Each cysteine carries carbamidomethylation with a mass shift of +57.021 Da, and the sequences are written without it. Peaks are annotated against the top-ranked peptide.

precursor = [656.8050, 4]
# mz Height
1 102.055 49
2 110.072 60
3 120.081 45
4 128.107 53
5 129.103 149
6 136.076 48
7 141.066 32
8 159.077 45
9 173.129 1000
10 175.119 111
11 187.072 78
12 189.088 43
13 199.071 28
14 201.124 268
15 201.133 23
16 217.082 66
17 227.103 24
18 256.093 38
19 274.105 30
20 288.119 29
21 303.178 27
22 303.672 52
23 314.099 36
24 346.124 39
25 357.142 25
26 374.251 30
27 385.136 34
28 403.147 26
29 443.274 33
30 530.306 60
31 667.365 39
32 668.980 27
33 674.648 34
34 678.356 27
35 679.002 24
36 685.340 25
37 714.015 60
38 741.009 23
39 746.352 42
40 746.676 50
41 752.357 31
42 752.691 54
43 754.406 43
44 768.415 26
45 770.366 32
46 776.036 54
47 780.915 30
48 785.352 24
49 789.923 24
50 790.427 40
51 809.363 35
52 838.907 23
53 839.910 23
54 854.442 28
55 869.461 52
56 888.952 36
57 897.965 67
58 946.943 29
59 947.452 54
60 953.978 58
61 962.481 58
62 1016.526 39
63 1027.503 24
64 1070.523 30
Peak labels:
102.055	immonium E
110.072	immonium H
120.081	immonium F
136.076	immonium Y
159.077	int AD-CO
173.129	a2
175.119	y1
187.072	int AD
189.088	int SE-CO
199.071	int SE-H2O
201.124	b2
217.082	int SE
256.093	int ADS-H2O
274.105	int ADS
288.119	int SEA
346.124	int SEE
374.251	y3
403.147	int ADSE
443.274	y4-H3PO4
530.306	y5-H3PO4
667.365	y6-H3PO4
674.648	y17^3
746.676	y19^3
754.406	y13-H3PO4^2
768.415	y7-H3PO4
789.923	y14-H3PO4^2
790.427	y14-H3PO4^2 13C
838.907	y14^2
854.442	y15-H3PO4^2
869.461	y8-H3PO4
897.965	y16-H3PO4^2
946.943	y16^2
947.452	y16^2 13C
962.481	y17-H3PO4^2
1016.526	y9-H3PO4
1070.523	y19-H3PO4^2
Rank 1: SIADSEESEAYKSLFTTHSS[Phospho]AKR (favoured) / SIADSEESEAYKSLFTTHS[Phospho]SAKR (outside chance)
The site of the modification is ambiguous.
Protein: Replication termination factor 2 (RTF2, Q9BY42)

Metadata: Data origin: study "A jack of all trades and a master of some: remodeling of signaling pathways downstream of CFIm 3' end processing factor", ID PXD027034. Sample source (organism): Homo sapiens. Recorded for this sample: material: cultured cells (cell line). Mass spectrometer: Q Exactive HF.